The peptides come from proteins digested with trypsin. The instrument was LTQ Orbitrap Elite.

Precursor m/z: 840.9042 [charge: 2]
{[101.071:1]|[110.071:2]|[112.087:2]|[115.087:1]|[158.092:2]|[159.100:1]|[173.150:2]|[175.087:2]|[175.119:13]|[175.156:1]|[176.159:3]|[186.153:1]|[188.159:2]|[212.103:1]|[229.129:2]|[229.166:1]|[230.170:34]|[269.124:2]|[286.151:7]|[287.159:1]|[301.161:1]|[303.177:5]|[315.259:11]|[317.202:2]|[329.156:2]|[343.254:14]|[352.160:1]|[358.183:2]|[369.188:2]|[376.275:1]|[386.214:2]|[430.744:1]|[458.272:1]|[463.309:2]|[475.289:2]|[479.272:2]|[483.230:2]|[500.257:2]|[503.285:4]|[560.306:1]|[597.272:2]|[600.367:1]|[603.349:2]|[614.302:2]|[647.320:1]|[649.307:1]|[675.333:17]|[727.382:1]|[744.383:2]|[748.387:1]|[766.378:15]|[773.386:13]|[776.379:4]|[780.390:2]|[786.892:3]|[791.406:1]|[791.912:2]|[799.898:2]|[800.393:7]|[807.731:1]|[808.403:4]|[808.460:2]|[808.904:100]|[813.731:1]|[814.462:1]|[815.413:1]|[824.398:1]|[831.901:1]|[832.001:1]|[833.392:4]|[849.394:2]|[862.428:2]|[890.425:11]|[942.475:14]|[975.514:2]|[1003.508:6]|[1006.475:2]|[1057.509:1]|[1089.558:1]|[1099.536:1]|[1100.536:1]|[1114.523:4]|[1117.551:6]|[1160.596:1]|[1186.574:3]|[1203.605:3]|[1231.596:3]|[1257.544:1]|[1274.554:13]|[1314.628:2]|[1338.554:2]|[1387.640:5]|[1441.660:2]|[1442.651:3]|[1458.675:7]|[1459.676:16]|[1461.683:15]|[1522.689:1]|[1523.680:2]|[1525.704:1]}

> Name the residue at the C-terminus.
R = arginine.

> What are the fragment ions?
y1 +R (175.119), y2 +Q (303.177), y8 (1006.475), y11 +C[+57.0215]GD (1338.554), b1 +[+229.1629]-L (343.254), b2 +C[+57.0215] (503.285), b3 +G (560.306), b4 +D (675.333), b5 +T (776.379), b6 +N (890.425), b7 +L (1003.508), b8 +N (1117.551), b9 +N (1231.596), y1-17 (158.092), y2-17 (286.151), y3-64 (386.214), y4-64 (500.257), y5-64 (614.302), y6-64 (727.382), y8-64 (942.475), y9-64 (1057.509), y10-64 (1114.523), y11-64 (1274.554), b8-18 (1099.536), b10-64 (1314.628), a1 (315.259), a2 (475.289), a5 (748.387), a6 (862.428), a7 (975.514), a8 (1089.558), a9 (1203.605), precursor-64^2+ (808.904), precursor-18^2+ (831.901), Imm-Q (101.071), Imm-R-17 (112.087), cleaved tag (230.170), b8-18 isotope (1100.536)

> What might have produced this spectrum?
[+229.1629]-LC[+57.0215]GDTNLNNM[+15.9949]QR
Estimated probability: 0.99
Alternative assignments: none

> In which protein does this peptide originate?
Importin 5 (Ipo5, A0ABK0LAL4), residues 410 to 421 (not unique: other genes encoding it, 1).